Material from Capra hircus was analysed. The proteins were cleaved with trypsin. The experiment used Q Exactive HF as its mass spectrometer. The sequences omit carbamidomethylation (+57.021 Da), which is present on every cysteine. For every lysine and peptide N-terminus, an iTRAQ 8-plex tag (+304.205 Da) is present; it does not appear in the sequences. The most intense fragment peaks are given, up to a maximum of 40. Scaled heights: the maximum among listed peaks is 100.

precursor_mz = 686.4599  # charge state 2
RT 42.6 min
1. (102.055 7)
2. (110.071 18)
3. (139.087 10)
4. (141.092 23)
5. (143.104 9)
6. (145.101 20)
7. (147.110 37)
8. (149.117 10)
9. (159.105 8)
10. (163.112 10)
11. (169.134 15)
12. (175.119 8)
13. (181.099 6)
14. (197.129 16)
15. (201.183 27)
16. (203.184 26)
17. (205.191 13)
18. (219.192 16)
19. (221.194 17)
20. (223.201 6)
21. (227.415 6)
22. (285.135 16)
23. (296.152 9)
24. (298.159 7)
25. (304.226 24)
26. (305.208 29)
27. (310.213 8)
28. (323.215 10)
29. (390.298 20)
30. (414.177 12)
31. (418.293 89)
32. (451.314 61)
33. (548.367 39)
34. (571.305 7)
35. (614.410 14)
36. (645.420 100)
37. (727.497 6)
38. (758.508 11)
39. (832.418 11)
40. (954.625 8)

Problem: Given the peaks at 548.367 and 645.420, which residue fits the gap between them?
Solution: The step is 97.053; proline (P) has residue mass 97.053 and matches it.

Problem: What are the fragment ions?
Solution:
* 451.314 = y1 +K
* 548.367 = y2 +P
* 645.420 = y3 +P
* 758.508 = y4 +L
* 954.625 = y6 +PV
* 418.293 = b1 +L
* 614.410 = b3 +PV
* 727.497 = b4 +L
* 390.298 = a1
* 310.213 = internal PVL
* 305.208 = cleaved tag

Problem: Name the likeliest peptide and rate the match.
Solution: LPVLPPK
ID confidence: 0.95
Also possible: none close

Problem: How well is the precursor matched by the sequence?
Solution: The calculated m/z comes out at 686.4628, for an error of -4.2 ppm.

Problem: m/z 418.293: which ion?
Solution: m/z 418.293 represents b1, namely the first residue (L), charge 1+.

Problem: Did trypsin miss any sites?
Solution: Zero.